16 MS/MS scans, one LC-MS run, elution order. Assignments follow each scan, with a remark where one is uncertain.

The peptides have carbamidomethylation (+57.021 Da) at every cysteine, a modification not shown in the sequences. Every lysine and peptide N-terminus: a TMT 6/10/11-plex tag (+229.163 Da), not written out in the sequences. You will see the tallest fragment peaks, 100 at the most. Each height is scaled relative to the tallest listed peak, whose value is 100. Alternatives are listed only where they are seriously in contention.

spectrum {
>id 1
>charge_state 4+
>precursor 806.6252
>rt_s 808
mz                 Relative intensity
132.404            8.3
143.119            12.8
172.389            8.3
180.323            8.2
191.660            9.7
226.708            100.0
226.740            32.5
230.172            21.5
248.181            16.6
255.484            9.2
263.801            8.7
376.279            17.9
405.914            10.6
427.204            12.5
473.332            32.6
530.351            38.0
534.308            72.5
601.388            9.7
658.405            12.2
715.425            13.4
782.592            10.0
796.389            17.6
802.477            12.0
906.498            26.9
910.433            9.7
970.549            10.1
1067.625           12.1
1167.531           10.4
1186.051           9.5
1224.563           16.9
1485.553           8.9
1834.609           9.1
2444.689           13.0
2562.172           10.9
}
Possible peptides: {"M(ox)YQGAGGEAGGPGASGM(ox)DDDAPPASGGAGPK": 0.90}
Identified fragments: 230.17 is cleaved tag, 376.28 is y1, 473.33 is y2, 530.35 is y3, 534.31 is y10^2, 601.39 is y4, 658.41 is y5, 715.43 is y6, 796.39 is b5, 802.48 is y7, 910.43 is b7, 970.55 is y9, 1067.63 is y10, 1167.53 is b10, 1186.05 is y25^2, 1224.56 is b11

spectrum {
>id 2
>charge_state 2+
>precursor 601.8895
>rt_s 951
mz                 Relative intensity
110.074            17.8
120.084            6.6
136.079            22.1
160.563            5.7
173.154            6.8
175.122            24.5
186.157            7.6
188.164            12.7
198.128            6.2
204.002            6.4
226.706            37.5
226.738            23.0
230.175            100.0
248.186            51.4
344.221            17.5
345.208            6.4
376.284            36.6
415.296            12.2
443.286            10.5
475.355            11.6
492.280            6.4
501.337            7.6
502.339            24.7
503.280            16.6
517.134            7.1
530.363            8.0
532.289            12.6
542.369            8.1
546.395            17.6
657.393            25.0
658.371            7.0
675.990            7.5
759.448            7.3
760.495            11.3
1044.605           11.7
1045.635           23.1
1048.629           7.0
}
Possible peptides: {"NVVDAVK": 0.95}
Identified fragments: 230.18 is cleaved tag, 344.22 is b1, 376.28 is y1, 415.30 is a2, 475.36 is y2, 546.40 is y3, 657.39 is b4, 760.50 is y5

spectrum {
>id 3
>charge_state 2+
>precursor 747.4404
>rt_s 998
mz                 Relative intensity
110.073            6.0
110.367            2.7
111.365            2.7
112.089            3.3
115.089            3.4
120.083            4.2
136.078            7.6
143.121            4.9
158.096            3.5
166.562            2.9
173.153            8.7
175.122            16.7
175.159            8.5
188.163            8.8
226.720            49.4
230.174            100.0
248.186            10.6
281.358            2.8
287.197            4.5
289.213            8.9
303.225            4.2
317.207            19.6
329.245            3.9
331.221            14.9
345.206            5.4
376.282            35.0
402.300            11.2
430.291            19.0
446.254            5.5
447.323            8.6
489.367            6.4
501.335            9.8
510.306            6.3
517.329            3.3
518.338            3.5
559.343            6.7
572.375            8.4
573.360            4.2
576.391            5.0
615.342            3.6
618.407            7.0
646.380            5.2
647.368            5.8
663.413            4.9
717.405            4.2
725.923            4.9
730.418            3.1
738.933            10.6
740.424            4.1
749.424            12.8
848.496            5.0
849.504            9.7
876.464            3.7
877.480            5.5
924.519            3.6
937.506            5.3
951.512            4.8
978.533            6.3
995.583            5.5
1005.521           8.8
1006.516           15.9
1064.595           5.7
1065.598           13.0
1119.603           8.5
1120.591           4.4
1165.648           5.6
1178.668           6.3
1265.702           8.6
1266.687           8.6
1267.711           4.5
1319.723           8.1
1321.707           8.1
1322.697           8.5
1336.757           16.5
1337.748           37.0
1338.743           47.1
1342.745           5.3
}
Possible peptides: {"SISETEELK": 0.95}
Identified fragments: 230.17 is cleaved tag, 289.21 is a1, 317.21 is b1, 376.28 is y1, 402.30 is a2, 430.29 is b2, 489.37 is y2, 517.33 is b3, 618.41 is y3, 646.38 is b4, 730.42 is y4-NH3, 738.93 is parent-NH3^2, 848.50 is y5, 876.46 is b6, 1005.52 is b7, 1064.60 is y7

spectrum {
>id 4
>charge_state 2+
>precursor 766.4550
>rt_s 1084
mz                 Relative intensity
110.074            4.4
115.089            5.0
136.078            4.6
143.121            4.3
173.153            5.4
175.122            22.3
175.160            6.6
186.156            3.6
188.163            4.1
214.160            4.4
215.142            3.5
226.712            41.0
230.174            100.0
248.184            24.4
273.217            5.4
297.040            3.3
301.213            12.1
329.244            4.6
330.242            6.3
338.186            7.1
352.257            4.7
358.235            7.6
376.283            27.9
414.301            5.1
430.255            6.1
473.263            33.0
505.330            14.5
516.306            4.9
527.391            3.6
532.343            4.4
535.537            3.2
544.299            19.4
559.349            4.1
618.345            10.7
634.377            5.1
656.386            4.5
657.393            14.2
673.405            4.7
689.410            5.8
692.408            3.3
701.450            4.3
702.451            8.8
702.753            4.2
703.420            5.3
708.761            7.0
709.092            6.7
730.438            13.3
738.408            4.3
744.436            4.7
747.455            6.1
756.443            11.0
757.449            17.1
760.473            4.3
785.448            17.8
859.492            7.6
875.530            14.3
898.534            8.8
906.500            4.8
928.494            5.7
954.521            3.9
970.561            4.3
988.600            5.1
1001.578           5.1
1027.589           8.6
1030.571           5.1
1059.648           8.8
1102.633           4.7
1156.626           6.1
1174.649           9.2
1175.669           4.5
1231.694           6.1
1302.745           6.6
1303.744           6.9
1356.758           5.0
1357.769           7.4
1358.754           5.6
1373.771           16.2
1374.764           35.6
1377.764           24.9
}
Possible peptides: {"AETSIQGGGLTIR": 0.90}
Identified fragments: 175.12 is y1, 230.17 is cleaved tag, 273.22 is a1, 301.21 is b1, 430.26 is b2, 559.35 is y5, 618.35 is b4, 656.39 is y7-NH3, 673.41 is y7, 757.45 is parent-H2O^2, 859.49 is b6, 1001.58 is y10, 1030.57 is b9, 1102.63 is y11, 1231.69 is y12, 1357.77 is b12, 1358.75 is b12 iso1

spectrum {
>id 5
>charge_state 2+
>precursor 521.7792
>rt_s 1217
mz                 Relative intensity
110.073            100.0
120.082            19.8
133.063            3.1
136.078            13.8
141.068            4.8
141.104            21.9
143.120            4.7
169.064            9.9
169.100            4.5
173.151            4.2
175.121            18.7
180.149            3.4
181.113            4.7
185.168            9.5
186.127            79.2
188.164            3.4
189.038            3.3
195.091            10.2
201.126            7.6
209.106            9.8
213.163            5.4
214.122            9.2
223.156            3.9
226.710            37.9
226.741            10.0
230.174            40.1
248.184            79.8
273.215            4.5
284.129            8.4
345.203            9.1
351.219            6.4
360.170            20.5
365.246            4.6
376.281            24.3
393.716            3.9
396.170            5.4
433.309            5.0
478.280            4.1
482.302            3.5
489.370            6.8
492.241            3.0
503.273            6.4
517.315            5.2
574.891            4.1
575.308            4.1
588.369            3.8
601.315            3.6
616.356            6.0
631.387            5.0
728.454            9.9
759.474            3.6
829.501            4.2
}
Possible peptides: unassigned

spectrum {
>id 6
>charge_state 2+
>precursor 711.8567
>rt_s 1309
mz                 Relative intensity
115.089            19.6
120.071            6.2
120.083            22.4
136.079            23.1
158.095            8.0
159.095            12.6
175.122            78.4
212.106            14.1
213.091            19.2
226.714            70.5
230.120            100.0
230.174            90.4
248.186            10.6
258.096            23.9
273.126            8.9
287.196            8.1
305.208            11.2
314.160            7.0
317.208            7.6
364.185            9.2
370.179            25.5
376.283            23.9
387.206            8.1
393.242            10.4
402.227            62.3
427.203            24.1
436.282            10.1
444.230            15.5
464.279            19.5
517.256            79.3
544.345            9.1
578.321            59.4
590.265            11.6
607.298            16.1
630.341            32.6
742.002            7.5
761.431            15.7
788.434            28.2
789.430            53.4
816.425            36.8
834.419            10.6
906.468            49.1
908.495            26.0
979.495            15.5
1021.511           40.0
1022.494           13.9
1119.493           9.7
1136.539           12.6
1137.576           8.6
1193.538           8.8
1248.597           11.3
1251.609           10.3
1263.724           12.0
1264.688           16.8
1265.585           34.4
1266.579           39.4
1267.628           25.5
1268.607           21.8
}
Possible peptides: unknown

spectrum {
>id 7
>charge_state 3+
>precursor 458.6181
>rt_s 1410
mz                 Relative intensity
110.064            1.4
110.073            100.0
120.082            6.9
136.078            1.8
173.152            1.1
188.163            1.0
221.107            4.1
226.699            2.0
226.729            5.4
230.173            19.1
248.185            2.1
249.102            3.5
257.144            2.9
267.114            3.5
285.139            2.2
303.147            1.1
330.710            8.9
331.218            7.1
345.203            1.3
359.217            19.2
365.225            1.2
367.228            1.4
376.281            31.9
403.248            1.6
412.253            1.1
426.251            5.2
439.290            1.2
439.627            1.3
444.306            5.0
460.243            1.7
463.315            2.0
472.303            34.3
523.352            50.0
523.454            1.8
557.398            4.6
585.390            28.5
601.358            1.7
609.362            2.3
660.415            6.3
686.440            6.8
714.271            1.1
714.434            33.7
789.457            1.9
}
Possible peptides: {"ELLEHFK": 0.90}
Identified fragments: 110.07 is immonium H, 120.08 is immonium F, 230.17 is cleaved tag, 249.10 is int. EH-H2O, 257.14 is int. HF-CO, 267.11 is int. EH, 285.14 is int. HF, 330.71 is y3^2, 331.22 is y3^2 iso1, 359.22 is b1, 376.28 is y1, 426.25 is b5^2, 444.31 is a2, 472.30 is b2, 523.35 is y2, 557.40 is a3, 585.39 is b3, 660.42 is y3, 686.44 is a4, 714.43 is b4, 789.46 is y4

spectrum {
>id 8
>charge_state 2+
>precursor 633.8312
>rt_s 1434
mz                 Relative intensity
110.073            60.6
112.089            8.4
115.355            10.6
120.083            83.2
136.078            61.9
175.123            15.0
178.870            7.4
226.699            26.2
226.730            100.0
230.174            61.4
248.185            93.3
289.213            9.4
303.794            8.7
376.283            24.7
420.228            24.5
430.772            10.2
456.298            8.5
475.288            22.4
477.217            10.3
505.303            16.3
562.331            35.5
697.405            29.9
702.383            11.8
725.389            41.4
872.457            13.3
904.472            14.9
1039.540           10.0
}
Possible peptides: unassigned

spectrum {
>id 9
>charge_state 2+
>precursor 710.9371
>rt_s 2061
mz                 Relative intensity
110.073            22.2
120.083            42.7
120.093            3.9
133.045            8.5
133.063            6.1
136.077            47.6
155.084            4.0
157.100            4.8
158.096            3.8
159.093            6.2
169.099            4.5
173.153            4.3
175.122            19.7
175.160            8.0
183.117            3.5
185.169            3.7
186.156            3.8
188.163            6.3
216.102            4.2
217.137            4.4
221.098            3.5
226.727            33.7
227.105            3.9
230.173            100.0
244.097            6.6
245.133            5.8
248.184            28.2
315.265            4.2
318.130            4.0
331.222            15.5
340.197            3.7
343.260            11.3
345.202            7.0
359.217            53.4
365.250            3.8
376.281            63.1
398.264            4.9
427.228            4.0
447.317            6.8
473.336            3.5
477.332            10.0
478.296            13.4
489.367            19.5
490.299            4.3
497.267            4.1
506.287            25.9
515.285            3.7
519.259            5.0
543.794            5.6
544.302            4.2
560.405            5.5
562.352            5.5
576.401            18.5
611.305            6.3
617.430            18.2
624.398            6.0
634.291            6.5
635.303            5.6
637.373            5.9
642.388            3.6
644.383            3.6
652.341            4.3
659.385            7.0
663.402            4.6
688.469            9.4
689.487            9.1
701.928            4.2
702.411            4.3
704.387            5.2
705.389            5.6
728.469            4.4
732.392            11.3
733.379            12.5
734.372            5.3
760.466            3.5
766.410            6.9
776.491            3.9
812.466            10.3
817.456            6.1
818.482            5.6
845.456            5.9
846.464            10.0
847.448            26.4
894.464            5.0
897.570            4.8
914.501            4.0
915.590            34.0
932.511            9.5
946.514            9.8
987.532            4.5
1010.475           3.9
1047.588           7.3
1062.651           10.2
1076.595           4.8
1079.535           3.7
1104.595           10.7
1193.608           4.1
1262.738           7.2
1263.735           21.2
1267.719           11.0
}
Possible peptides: {"EFPELSLK": 0.90}
Identified fragments: 120.08 is immonium F, 230.17 is cleaved tag, 331.22 is a1, 340.20 is int. PEL, 359.22 is b1, 376.28 is y1, 427.23 is int. PELS, 478.30 is a2, 489.37 is y2, 506.29 is b2, 576.40 is y3, 689.49 is y4, 701.93 is parent-H2O^2, 702.41 is parent-NH3^2, 704.39 is a4, 732.39 is b4, 845.46 is b5, 897.57 is y6-H2O, 914.50 is b6-H2O, 915.59 is y6, 932.51 is b6, 1062.65 is y7
Likely co-fragmented peptide: INTSSDVTGVEIAGALK [z=3] - 560.41 is y3, 617.43 is y4, 688.47 is y5, 847.45 is b6, 946.51 is b7, 1104.60 is b9

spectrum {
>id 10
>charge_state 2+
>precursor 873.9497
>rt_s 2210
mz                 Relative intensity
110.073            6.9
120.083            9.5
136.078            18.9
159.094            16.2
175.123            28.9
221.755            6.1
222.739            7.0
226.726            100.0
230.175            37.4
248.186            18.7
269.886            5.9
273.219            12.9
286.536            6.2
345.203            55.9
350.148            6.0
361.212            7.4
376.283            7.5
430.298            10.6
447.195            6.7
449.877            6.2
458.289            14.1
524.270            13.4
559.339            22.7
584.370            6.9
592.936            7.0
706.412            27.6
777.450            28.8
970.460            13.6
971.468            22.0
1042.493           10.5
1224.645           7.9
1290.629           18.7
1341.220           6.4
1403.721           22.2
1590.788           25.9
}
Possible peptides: {"DITFAPYGEYWR": 0.98}
Identified fragments: 120.08 is immonium F, 136.08 is immonium Y, 159.09 is immonium W, 175.12 is y1, 230.18 is cleaved tag, 345.20 is b1, 430.30 is a2, 447.20 is int. PYGE, 458.29 is b2, 524.27 is y3, 559.34 is b3, 706.41 is b4, 777.45 is b5, 970.46 is y7

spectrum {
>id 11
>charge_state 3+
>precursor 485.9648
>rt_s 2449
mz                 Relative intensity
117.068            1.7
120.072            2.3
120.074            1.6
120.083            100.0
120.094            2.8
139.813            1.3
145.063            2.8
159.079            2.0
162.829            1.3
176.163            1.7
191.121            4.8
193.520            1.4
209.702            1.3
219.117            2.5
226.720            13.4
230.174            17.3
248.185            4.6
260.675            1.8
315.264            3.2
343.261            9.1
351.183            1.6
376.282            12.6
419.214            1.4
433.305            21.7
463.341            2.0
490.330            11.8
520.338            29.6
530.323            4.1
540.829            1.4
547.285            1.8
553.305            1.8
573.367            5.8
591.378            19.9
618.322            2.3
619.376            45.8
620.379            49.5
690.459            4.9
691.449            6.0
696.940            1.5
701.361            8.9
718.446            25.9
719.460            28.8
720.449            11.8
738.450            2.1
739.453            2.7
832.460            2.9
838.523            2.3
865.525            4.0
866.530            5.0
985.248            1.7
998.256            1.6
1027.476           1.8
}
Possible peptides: {"LFEVFASGK": 0.90}
Identified fragments: 117.07 is int. SG-CO, 120.08 is immonium F, 145.06 is int. SG, 159.08 is int. AS, 191.12 is int. FA-CO, 219.12 is int. FA, 230.17 is cleaved tag, 260.68 is y3^2, 315.26 is a1, 343.26 is b1, 376.28 is y1, 433.31 is y2, 490.33 is b2, 520.34 is y3, 573.37 is y4-H2O, 591.38 is y4, 619.38 is b3, 690.46 is a4, 718.45 is b4, 738.45 is y5, 865.53 is b5

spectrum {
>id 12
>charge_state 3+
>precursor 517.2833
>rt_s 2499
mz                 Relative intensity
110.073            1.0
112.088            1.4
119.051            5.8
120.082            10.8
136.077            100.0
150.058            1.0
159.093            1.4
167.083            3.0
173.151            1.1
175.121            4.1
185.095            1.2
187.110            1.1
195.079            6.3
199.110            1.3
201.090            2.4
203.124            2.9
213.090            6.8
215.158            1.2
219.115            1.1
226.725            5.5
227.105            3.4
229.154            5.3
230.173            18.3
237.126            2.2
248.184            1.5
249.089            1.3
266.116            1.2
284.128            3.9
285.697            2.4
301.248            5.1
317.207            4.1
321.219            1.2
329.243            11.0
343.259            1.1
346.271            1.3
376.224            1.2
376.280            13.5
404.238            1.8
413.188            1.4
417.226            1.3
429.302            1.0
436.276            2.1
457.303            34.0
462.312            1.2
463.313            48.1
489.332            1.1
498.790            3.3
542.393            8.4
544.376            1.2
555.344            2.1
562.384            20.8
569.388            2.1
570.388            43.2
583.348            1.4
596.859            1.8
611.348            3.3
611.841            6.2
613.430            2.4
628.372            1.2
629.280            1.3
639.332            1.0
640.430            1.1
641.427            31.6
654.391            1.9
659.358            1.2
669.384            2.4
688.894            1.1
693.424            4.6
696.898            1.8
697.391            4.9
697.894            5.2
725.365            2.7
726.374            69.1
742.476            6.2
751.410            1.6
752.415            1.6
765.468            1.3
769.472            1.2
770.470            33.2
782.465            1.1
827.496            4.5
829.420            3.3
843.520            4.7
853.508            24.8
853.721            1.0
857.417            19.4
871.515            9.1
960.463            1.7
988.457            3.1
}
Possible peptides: {"SFFDMMVSK": 0.95}
Identified fragments: 120.08 is immonium F, 230.17 is cleaved tag, 317.21 is b1, 376.28 is y1, 463.31 is y2, 544.38 is y3-H2O, 562.38 is y3, 583.35 is a3, 611.35 is b3, 693.42 is y4, 726.37 is b4, 829.42 is a5, 857.42 is b5, 960.46 is a6, 988.46 is b6

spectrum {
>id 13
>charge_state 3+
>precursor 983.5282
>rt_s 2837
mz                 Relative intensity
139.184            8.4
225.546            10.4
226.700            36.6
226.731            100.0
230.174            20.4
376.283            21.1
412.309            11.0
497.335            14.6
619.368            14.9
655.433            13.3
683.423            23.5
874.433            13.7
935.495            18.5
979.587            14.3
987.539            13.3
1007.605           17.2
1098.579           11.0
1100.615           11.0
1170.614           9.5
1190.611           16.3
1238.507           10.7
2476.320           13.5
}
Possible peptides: unknown

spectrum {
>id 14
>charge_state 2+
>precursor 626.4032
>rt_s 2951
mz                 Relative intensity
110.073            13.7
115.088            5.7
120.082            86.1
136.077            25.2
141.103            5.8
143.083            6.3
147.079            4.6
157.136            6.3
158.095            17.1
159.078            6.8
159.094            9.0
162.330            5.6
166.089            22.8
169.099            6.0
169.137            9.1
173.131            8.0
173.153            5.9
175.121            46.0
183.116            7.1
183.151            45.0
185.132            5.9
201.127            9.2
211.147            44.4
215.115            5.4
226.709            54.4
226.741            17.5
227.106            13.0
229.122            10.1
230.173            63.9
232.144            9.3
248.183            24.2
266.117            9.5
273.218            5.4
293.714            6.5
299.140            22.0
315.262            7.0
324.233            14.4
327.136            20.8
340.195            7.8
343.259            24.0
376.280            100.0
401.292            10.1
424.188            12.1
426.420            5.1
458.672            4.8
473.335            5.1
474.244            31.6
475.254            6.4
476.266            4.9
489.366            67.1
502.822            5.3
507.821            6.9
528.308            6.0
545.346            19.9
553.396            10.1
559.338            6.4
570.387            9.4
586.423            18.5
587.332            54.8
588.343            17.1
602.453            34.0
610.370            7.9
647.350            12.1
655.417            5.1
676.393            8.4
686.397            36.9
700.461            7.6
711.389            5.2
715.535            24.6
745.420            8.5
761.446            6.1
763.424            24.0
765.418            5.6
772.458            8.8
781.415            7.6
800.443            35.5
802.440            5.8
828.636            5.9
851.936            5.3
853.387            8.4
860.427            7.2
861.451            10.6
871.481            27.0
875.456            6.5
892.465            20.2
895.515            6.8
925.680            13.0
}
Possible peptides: unidentified
Several fragments fit a peptide of similar m/z: DEIVNAIESMTVIGR [z=3] - 175.12 is y1, 232.14 is y2, 474.24 is b2, 545.35 is y5, 587.33 is b3, 686.40 is b4, 763.42 is y7, 800.44 is b5, 871.48 is b6, 892.47 is y8

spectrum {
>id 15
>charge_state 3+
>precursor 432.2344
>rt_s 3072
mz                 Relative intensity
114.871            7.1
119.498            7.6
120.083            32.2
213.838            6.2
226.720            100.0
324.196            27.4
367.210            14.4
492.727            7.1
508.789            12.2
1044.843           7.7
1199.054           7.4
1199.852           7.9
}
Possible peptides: not identified

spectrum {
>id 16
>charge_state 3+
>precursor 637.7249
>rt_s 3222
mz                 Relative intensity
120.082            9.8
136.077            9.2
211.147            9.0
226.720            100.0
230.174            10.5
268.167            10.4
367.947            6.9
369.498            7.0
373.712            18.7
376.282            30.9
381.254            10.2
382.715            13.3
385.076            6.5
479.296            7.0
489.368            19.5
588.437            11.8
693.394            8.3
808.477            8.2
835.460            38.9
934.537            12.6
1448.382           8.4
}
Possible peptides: {"AYQTAAVLFEVLK": 0.98}
Identified fragments: 120.08 is immonium F, 136.08 is immonium Y, 230.17 is cleaved tag, 376.28 is y1, 489.37 is y2, 588.44 is y3, 693.39 is b4, 835.46 is b6, 934.54 is b7

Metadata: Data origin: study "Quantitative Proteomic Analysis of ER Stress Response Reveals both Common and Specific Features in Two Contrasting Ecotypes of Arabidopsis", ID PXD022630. The origin of the sample is Arabidopsis thaliana. Whole 9-day-old seedlings treated 12 h with 5 µg/mL tunicamycin or untreated; urea lysis, TCA precipitation, trypsin digestion, TMT labelling, high-pH reverse-phase fractionation, nanoLC-MS/MS on Q Exactive Plus. Proteolysis was carried out with trypsin. Fragmentation type: HCD.